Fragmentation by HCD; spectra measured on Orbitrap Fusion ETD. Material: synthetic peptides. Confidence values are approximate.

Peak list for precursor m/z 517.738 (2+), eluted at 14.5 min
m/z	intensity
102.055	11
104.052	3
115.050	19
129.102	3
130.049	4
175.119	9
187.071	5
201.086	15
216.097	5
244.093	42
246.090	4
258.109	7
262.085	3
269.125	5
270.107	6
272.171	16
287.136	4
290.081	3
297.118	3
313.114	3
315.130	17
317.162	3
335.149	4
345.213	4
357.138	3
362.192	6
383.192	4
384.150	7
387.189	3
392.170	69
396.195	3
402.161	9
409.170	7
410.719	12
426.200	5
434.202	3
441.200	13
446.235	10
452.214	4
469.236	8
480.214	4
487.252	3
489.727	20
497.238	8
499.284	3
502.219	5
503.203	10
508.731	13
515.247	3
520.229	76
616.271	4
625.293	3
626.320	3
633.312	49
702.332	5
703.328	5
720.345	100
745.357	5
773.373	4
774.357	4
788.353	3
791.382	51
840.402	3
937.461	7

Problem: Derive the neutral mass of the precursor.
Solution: The value is 1033.461 Da, the product of (m/z − 1.00728) and 2.

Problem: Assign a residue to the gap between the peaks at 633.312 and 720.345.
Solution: The spacing comes out at 87.033. That corresponds to serine (S), residue mass 87.032.

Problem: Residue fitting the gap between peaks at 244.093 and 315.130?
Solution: The match is alanine (A): gap 71.037, residue mass 71.037.

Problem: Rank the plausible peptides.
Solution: GGEASLQGC[Carbamidomethyl]R, probability 0.99

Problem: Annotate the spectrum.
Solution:
* 720.345 = y6
* 520.229 = y4
* 392.170 = y3
* 791.382 = y7
* 633.312 = y5
* 244.093 = b3
* 115.050 = b2
* 315.130 = b4
* 201.086 = int EA
* 508.731 = prec-H2O++
* 102.055 = imm(E)
* 503.203 = y4-NH3
* 402.161 = b5
* 175.119 = y1
* 497.238 = b6-H2O
* 384.150 = b5-H2O
* 258.109 = int GEA
* 216.097 = a3
* 502.219 = y4-H2O
* 187.071 = int GE
* 702.332 = y6-H2O
* 287.136 = a4
* 335.149 = y2
* 773.373 = y7-H2O
* 774.357 = y7-NH3
* 515.247 = b6
* 396.195 = y7++
* 387.189 = y7-H2O++
* 317.162 = y5++
* 625.293 = b7-H2O
* 487.252 = a6
* 297.118 = b4-H2O

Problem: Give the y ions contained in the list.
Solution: y1, y2, y3, y4, y5, y6 and y7.

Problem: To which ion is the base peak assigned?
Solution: Ion: y6. m/z: 720.345. Corresponds to the last 6 residues (SLQGCR), charge 1+.

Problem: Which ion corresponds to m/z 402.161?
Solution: The ion observed at m/z 402.161 is b5. It represents the first 5 residues (GGEAS), charge 1+.